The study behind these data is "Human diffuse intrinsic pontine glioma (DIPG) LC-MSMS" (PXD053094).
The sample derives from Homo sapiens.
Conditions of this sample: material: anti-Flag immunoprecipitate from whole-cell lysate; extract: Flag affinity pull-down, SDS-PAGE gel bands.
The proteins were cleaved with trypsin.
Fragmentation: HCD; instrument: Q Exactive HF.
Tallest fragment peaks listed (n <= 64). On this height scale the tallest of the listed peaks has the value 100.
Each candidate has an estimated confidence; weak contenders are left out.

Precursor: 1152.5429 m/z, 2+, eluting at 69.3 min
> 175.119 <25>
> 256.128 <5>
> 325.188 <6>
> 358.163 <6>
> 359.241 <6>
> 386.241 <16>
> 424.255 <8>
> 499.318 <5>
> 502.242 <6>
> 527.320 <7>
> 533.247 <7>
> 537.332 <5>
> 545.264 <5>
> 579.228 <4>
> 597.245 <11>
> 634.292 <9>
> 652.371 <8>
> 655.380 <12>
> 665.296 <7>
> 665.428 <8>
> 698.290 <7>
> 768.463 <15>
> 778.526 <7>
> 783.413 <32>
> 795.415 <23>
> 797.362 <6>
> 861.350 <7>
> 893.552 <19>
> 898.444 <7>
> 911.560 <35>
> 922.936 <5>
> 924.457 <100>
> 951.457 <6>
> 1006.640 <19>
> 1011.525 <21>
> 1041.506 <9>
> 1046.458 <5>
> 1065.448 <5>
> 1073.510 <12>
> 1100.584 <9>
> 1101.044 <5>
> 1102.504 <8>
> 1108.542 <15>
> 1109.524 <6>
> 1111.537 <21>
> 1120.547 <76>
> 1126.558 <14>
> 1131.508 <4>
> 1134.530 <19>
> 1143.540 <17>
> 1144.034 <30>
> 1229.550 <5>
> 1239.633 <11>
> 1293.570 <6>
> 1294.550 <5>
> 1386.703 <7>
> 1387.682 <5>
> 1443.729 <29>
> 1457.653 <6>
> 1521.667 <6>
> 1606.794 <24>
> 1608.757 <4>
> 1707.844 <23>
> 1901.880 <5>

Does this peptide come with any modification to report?
Yes, as follows: oxidation on M4.

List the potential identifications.
TGPM(ox)GHTYGFIDLDSHAEALR - very high, 99%

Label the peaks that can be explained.
y1	175.12
b3	256.13
y3	359.24
b6-CH4SO	533.25
b6-H2O	579.23
b6	597.25
b7-CH4SO	634.29
b7	698.29
y7	783.41
b8-CH4SO	797.36
b8	861.35
y8	898.44
y16²⁺	922.94
y17²⁺	951.46
y9	1011.53
y19-CH4SO²⁺	1041.51
b10	1065.45
y19²⁺	1073.51
y10-H2O	1108.54
y10-NH3	1109.52
parent-CH4SO²⁺	1120.55
y10	1126.56
parent-H2O²⁺	1143.54
parent-NH3²⁺	1144.03
y11	1239.63
b12	1293.57
y12	1386.70
y13	1443.73
b14	1521.67
y14	1606.79
y15	1707.84
y17	1901.88

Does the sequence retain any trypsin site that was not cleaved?
Count: 0.

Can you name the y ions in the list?
y1, y3, y7, y8, y9, y10, y11, y12, y13, y14, y15, y16, y17 and y19.